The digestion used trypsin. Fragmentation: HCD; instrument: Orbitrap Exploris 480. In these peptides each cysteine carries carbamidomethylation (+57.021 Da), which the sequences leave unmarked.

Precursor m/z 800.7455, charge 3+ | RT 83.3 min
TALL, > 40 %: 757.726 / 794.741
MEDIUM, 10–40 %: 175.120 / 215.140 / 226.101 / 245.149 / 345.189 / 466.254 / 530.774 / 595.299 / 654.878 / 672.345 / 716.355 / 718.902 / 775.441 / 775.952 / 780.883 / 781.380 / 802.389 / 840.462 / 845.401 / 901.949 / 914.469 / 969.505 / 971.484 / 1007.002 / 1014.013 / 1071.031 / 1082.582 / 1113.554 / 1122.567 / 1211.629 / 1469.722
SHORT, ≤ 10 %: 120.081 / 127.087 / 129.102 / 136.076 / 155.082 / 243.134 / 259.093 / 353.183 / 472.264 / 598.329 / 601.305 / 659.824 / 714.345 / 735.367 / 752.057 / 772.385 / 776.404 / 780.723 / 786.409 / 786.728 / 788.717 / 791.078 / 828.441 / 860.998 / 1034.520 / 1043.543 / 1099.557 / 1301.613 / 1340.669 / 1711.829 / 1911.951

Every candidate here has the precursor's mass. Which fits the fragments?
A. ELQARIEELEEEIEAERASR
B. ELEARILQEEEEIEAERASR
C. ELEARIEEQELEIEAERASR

Result: A, ELQARIEELEEEIEAERASR.

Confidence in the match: confident, 99%
Labelled peaks: y1 at 175.120; a2 at 215.140; b2 at 243.134; y4^2 at 245.149; EE internal at 259.093; y6^2 at 345.189; b3-18 at 353.183; y8^2 at 466.254; y4-17 at 472.264; y9^2 at 530.774; y10^2 at 595.299; b5 at 598.329; y5-17 at 601.305; y11^2 at 659.824; y6-17 at 672.345; y12^2 at 716.355; b12^2 at 735.367; y19^3 at 757.726; y13^2 at 780.883; y13^2 13C at 781.380; precursor-18^3 at 794.741; b7 at 840.462; y14^2 at 845.401; y15^2 at 901.949; y8-17 at 914.469; b8 at 969.505; y16-17^2 at 971.484; y17-17^2 at 1007.002; b17^2 at 1034.520; y18-17^2 at 1071.031; b9 at 1082.582; b19^2 at 1113.554; b10 at 1211.629; y11-17 at 1301.613; b11 at 1340.669; b12 at 1469.722; b14 at 1711.829; b16 at 1911.951